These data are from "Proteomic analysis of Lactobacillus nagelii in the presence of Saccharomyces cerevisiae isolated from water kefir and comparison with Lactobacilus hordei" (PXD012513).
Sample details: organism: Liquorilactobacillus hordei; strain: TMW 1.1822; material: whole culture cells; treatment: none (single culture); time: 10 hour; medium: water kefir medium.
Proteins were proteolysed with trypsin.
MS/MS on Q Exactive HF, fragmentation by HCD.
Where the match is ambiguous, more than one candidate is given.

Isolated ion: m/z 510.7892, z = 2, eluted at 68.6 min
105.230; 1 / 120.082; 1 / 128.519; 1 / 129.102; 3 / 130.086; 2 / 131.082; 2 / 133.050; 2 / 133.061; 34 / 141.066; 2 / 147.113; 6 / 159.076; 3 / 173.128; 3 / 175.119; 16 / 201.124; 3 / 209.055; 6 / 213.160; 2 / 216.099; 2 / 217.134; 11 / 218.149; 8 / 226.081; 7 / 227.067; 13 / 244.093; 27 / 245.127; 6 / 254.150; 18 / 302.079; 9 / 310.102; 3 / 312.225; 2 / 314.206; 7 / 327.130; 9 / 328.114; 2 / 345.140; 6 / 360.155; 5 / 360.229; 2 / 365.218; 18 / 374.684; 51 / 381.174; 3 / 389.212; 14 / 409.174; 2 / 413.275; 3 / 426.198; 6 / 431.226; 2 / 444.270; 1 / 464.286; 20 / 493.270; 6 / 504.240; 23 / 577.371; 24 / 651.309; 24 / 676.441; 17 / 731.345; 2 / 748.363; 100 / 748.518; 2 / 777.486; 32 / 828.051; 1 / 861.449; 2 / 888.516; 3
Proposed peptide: DQTVIVFAK [very strong, 99%]
Modified residues: none | Elemental formula: C47H77N11O14 | Theoretical neutral mass: 1019.5651 Da | Precursor error: -1.3 ppm | Share of listed intensity explained: 39% | Protein match: Large ribosomal subunit protein uL1 (rplA, A0A3S6QSG1) | Protein positions: 72-80 | Taxon: Liquorilactobacillus hordei
Annotated peaks:
120.082	immonium F
129.102	y(1)-H2O
130.086	y(1)-NH3
147.113	y(1)
201.124	y(2)-NH3
216.099	a(2)
218.149	y(2)
226.081	b(2)-H2O
227.067	b(2)-NH3
244.093	b(2)
312.225	internal VIV
314.206	internal TVI
327.130	b(3)-H2O
328.114	b(3)-NH3
345.140	b(3)
360.229	internal IVF
365.218	y(3)
413.275	internal TVIV
426.198	b(4)-H2O
444.270	y(8)-H2O 2+
464.286	y(4)
577.371	y(5)
676.441	y(6)
777.486	y(7)
888.516	y(8)-NH3
Another precursor seems to contribute: ASIPFDVDR [z=2] - b(2) 159.076, y(1) 175.119, y(3) 389.212, y(4) 504.240, y(5) 651.309, y(6) 748.363, y(7) 861.449